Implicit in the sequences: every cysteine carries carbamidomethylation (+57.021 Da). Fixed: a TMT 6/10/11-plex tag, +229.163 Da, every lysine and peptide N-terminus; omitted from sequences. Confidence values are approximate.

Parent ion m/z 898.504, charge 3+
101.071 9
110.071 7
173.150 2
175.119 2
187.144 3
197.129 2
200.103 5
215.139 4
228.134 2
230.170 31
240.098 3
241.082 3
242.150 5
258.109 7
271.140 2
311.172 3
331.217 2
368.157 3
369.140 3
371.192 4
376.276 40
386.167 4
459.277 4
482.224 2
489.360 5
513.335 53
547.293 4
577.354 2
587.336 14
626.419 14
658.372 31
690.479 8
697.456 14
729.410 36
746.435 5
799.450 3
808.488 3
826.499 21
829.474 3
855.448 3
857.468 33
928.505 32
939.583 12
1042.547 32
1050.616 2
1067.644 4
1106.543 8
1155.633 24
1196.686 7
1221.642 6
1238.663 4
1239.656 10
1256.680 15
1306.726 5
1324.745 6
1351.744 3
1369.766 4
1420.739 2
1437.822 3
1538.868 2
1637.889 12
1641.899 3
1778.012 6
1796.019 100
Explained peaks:
  101.071 Imm-Q
  110.071 Imm-H
  187.144 internal IT-CO
  197.129 internal IT-H2O
  200.103 internal QA
  215.139 internal IT
  228.134 internal NI
  230.170 tag ion
  240.098 internal QE-H2O
  242.150 internal LQ
  258.109 internal QE
  271.140 internal QAA
  331.217 b1
  368.157 internal QEQ-H2O
  371.192 internal LQE
  376.276 y1
  386.167 internal QEQ
  459.277 b2
  513.335 y2
  587.336 b3
  626.419 y3
  658.372 b4
  697.456 y4
  729.410 b5
  808.488 y5-H2O
  826.499 y5
  829.474 a6
  857.468 b6
  928.505 b7
  939.583 y6
  1042.547 b8
  1050.616 y7-NH3
  1067.644 y7
  1155.633 b9
  1196.686 y8
  1238.663 b10-H2O
  1239.656 b10-NH3
  1256.680 b10
  1306.726 y9-H2O
  1324.745 y9
  1351.744 b11-H2O
  1369.766 b11
  1437.822 y10
  1538.868 y11
Candidate sequences:
  TQQAAQANITLQEQIEAIHK: firm
Share of listed intensity explained: 74% | Cleavages seen: 19 of 19 | Organism: Homo sapiens | Stretches of unproven order: none

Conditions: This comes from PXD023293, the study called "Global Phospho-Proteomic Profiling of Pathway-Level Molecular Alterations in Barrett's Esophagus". Species: Homo sapiens. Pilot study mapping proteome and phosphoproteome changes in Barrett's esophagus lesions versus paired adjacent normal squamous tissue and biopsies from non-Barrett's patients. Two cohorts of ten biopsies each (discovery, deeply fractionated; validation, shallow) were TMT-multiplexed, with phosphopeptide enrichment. Sample details: material: esophageal biopsy; multiplexed: Barrett's esophagus, paired adjacent normal and non-Barrett's control biopsies. enzyme=trypsin. The mass spectrometer was Q Exactive HF-X. Charge deconvolution was applied to those fragments whose charge was readable.